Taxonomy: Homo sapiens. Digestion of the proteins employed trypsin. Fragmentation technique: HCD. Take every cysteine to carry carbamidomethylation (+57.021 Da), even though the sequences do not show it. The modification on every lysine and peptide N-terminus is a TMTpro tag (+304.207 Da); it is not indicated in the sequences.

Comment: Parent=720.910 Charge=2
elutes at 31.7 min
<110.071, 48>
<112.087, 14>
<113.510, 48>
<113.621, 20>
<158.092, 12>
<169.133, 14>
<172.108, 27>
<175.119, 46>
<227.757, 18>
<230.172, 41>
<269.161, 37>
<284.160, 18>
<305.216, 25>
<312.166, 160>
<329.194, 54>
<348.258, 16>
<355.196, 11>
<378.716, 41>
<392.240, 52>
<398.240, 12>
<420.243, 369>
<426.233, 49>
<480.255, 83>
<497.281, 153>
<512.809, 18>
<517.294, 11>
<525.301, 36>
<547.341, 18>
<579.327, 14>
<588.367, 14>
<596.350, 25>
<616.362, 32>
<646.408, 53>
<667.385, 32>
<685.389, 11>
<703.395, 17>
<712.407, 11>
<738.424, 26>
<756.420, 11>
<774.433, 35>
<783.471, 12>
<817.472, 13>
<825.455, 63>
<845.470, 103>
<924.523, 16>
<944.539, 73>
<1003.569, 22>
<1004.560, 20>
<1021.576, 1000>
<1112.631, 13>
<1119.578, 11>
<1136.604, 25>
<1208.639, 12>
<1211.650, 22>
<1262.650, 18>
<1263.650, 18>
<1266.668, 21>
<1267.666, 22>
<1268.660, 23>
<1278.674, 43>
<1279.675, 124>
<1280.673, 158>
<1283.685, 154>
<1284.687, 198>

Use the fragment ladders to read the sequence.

The neutral mass is 1439.805 Da for the 2+ precursor at m/z 720.910.

The y ions, taken from the C-terminus, build up from water plus a proton (19.018):
y1 175.119: +156.101 = R
y3 329.194: +154.075 = maybe G + P; order not shown
y5 497.281: +168.087 = maybe A + P; order not shown
y6 596.350: +99.069 = V
y7 667.385: +71.035 = A
y8 738.424: +71.039 = A
y9 825.455: +87.031 = S
y10 924.523: +99.068 = V
y11 1021.576: +97.053 = P
The gap from the last y ion to the whole peptide (MH+) is 419.24, which corresponds to D with the terminal +304.21

The b series is read from the N-terminus and starts from a proton (1.007):
b1 420.243: +419.236 = D with the terminal +304.21
b2 517.294: +97.051 = P
b3 616.362: +99.068 = V
b4 703.395: +87.033 = S
b5 774.433: +71.038 = A
b6 845.470: +71.037 = A
b7 944.539: +99.069 = V
b9 1112.631: +168.092 = maybe A + P; order not shown
Step from the last b ion to MH+ less water: 310.17 = an unresolved gap

So far the sequence reads DPVSAAV[168.092 Da][154.075 Da]R, with masses in place of the unread parts.

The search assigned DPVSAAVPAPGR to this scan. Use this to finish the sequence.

168.092 Da is PA, whose residues add up to 168.090.
154.075 Da is PG, whose residues add up to 154.074.
Whole peptide: calculated 1439.806 Da, measured 1439.805.

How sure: 99%
Assignments:
ion	m/z
y11	1021.576
b1	420.243
y3-NH3	312.166
y5	497.281
b6	845.470
y5-NH3	480.255
b7	944.539
y9	825.455
y3	329.194
a1	392.240
int PVSAA	426.233
y1	175.119
int PVSAAV	525.301
b5	774.433
y7	667.385
b3	616.362
y8	738.424
whole tag	305.216
y6	596.350
y11-H2O	1003.569
y11-NH3	1004.560
int PVS	284.160
b4	703.395
y10	924.523
y6-NH3	579.327
a3	588.367
imm R-NH3	112.087
b9	1112.631
a6	817.472
y1-NH3	158.092
b2	517.294
precursor-NH3²⁺	712.407
b5-H2O	756.420
int PVSA	355.196
b4-H2O	685.389